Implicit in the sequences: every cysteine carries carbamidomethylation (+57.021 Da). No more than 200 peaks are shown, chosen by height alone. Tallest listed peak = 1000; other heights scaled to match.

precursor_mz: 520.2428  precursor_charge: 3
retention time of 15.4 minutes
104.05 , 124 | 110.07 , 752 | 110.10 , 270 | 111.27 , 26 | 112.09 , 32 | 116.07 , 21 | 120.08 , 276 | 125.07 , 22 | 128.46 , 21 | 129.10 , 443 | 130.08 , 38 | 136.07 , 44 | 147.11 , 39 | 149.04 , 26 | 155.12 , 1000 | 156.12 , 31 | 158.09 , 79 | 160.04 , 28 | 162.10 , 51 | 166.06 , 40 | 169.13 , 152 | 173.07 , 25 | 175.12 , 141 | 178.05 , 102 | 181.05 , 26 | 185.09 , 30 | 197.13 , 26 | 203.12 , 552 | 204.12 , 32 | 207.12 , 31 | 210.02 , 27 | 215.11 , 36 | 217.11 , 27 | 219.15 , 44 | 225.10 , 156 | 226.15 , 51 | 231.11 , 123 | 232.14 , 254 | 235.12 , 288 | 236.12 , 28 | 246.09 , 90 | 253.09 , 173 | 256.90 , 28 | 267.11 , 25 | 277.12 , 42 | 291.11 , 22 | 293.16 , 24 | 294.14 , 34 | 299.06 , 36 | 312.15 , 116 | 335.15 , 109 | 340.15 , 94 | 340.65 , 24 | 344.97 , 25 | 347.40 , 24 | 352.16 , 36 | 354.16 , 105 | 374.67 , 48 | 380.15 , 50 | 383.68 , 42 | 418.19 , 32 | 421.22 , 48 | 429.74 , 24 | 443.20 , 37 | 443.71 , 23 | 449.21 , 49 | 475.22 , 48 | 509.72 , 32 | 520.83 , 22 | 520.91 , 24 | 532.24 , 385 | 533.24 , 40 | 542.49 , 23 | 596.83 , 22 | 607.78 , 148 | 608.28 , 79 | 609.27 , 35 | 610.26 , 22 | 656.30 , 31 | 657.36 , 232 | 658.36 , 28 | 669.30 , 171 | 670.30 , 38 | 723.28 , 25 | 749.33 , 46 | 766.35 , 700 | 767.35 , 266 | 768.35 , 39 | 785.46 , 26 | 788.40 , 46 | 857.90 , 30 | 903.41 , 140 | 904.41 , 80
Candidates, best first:
1) VMNPVDHPHGGGEGR - 99%
Mods: none
Chemical formula: C64H99N23O21S
Protein's organism: Streptomyces coelicolor
Neutral mass: 1557.707 Da
Peptide ends: one end was not made by the enzyme
Residues whose order the peaks leave open: V1-M2, P4-V5, G11-E13
Peaks accounted for:
immonium H 110.07
y8 766.35
a2 203.12
y6 532.24
int(HP) 235.12
y8 iso1 767.35
y2 232.14
int(DH) 253.09
y7 669.30
int(DH-CO) 225.10
int(PV-CO) 169.13
y12(2+) 607.78
y1 175.12
y9 903.41
immonium M 104.05
b2 231.11
int(PVD) 312.15
y7(2+) 335.15
int(MN) 246.09
y9 iso1 904.41
y12(2+) iso1 608.28
y1-NH3 158.09
y8-H2O(2+) 374.67
y5 475.22
y8-NH3 749.33
y8(2+) 383.68
y6 iso1 533.24
y8 iso2 768.35
y7 iso1 670.30
y9-H2O(2+) 443.20
int(VDH) 352.16
y2-NH3 215.11
immonium R-NH3 112.09
a2 iso1 204.12
y10(2+) 509.72
int(HP-CO) 207.12
b6 656.30
int(HP) iso1 236.12
int(PV) 197.13
y9-H2O(2+) iso1 443.71

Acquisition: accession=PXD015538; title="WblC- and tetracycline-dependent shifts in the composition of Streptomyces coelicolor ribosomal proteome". The sample under study is from Streptomyces coelicolor A3(2). Protease: trypsin. Instrument: Q Exactive; fragmentation: HCD.